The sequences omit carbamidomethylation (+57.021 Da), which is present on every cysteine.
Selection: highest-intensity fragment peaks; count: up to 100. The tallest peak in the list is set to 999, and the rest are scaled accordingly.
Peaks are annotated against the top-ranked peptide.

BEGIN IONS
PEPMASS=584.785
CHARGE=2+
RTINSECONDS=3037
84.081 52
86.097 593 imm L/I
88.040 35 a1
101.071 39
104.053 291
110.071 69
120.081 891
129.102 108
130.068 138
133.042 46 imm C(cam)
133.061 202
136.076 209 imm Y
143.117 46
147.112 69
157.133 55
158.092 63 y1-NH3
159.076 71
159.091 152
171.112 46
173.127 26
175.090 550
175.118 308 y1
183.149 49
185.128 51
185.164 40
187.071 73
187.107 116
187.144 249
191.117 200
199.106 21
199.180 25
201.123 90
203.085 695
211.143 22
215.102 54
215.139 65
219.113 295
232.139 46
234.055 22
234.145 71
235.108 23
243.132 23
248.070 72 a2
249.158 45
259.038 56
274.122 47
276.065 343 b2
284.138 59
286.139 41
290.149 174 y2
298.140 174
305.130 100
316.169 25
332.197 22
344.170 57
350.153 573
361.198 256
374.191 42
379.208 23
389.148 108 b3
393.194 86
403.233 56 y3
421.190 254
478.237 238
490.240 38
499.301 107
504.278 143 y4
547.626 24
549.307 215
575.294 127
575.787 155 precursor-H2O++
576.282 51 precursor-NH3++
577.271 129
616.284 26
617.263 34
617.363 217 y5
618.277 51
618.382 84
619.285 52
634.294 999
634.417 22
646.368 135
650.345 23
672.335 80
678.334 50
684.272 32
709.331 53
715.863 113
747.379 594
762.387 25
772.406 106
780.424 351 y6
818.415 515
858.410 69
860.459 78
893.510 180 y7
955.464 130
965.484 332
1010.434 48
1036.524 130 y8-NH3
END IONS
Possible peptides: {"DCLYLTLDR": 0.99}
PTMs: only the fixed ones
Calculated monoisotopic mass: 1167.5594 Da
Share of listed intensity explained: 22%
Bonds covered: 7 of 8
Taxon: Psylliodes chrysocephalus
Measured neutral mass: 1167.555 Da
Order not fixed by the main ion series: D1-C2

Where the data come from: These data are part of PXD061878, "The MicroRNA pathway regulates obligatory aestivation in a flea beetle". Origin (species): Psylliodes chrysocephalus. Experimental condition: material: whole body, adult females (pool of 4). Protease for the digest: trypsin. Acquired on Q Exactive with HCD.